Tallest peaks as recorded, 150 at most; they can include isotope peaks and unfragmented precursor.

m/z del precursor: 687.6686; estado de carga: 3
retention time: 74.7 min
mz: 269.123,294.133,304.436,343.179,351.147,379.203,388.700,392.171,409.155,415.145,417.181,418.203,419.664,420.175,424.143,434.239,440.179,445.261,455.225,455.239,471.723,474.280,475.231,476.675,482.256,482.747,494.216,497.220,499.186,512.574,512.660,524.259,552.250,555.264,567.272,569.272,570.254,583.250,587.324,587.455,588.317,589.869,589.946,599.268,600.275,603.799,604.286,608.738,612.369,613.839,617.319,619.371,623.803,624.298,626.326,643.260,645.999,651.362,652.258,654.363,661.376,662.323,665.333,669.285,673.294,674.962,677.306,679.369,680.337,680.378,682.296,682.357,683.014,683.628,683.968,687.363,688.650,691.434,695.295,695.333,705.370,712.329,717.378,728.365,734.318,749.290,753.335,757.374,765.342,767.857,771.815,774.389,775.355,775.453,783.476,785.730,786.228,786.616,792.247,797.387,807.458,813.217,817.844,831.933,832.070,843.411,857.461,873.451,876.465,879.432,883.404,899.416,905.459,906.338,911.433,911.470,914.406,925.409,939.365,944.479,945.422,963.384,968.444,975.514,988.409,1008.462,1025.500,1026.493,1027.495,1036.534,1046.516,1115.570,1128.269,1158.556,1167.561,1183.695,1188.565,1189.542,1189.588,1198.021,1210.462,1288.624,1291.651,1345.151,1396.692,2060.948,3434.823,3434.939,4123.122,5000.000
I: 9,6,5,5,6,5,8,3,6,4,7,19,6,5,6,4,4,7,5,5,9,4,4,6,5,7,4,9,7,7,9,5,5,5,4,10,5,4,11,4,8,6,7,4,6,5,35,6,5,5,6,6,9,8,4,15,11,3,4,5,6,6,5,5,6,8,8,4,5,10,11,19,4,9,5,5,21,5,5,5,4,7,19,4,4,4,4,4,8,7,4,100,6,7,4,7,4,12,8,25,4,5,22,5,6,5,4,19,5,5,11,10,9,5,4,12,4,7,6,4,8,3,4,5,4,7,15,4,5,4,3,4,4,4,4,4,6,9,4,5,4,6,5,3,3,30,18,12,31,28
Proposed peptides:
1. KYYNLDIDYVGIWNER (prob. 90%)
Calculated mass: 2060.0003 Da
Error: -7.9 ppm
Share of listed intensity explained: 27%
Bonds covered: 11 of 15
Neutral mass: 2059.984 Da
Peak identities: 418.203 y3 | 604.286 y4 | 717.378 y5 | 774.389 y6 | 873.451 y7 | 1036.534 y8 | 455.225 b3 | 569.272 b4 | 682.357 b5 | 797.387 b6 | 1025.500 b8 | 1188.565 b9 | 879.432 b14++ | 294.133 y4-NH3++ | 757.374 y6-NH3 | 567.272 y9-H2O++ | 623.803 y10-H2O++ | 552.250 b4-NH3 | 665.333 b5-NH3 | 1008.462 b8-NH3 | 654.363 a5

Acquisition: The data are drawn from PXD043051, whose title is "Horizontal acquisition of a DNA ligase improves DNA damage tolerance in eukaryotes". Biological source: Adineta vaga. Experimental condition: material: whole animal soluble protein extract. Digestion of the proteins employed trypsin. MS/MS acquired on timsTOF Pro.